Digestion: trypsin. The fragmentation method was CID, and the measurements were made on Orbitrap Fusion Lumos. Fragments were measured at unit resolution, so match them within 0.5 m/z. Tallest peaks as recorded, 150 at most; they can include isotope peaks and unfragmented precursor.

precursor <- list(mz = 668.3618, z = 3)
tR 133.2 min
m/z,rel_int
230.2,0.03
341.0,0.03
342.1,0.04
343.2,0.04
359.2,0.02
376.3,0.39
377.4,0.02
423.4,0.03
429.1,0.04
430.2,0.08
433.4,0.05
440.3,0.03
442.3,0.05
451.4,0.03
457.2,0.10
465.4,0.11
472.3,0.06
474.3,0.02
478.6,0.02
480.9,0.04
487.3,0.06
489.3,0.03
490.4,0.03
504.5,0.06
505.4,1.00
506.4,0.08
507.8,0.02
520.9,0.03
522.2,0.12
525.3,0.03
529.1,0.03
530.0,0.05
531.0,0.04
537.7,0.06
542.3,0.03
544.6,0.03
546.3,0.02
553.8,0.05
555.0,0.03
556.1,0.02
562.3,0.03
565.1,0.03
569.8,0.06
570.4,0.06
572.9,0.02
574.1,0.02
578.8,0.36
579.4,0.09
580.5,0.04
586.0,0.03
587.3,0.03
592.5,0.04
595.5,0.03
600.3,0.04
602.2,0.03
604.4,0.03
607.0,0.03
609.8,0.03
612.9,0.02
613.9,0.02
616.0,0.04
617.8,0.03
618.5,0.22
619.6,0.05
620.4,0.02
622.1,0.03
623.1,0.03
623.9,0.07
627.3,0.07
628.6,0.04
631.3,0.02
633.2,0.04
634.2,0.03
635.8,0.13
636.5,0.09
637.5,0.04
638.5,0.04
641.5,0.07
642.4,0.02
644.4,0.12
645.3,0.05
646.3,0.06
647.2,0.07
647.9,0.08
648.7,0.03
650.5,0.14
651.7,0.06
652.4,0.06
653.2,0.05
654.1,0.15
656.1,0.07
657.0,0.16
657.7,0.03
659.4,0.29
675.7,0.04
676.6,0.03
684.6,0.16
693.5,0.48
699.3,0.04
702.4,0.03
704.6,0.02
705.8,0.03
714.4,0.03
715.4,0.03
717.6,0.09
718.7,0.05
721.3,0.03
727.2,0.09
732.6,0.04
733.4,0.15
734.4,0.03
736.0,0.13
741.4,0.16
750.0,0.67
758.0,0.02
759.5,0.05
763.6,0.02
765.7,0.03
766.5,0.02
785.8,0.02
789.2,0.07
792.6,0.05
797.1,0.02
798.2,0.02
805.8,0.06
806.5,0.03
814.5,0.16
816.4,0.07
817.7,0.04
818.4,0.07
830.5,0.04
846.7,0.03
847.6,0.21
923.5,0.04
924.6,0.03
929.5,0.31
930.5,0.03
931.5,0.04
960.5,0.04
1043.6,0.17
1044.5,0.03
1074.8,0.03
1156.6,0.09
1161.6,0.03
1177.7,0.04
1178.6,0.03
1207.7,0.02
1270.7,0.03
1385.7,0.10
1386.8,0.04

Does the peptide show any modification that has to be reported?
Yes. Reportable: a TMT 6/10/11-plex tag on the N-terminus and a TMT 6/10/11-plex tag on K14.

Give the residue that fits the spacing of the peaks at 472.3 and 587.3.
Measured gap 115.0 versus residue mass 115.0: a match to aspartate (D).

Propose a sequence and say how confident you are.
(tmt)-LEDGDGINLNDIEK(tmt) [99%]

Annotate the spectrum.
{"376.3": "y1", "377.4": "y1+i", "465.4": "b7(2+)", "472.3": "b2", "505.4": "y2", "506.4": "y2+i", "522.2": "b8(2+)", "578.8": "b9(2+)", "587.3": "b3", "618.5": "y3", "619.6": "y3+i", "635.8": "b10(2+)", "644.4": "b4", "645.3": "b4+i", "684.6": "b11-18(2+)", "693.5": "b11(2+)", "733.4": "y4", "734.4": "y4+i", "750.0": "b12(2+)", "759.5": "b5", "814.5": "b13(2+)", "816.4": "b6", "847.6": "y5", "929.5": "b7", "930.5": "b7+i", "960.5": "y6", "1043.6": "b8", "1044.5": "b8+i", "1156.6": "b9", "1270.7": "b10", "1385.7": "b11", "1386.8": "b11+i"}

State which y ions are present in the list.
y1, y2, y3, y4, y5 and y6.

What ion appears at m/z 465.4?
The annotation at m/z 465.4 is b7(2+), which stands for the first 7 residues (LEDGDGI), charge 2+.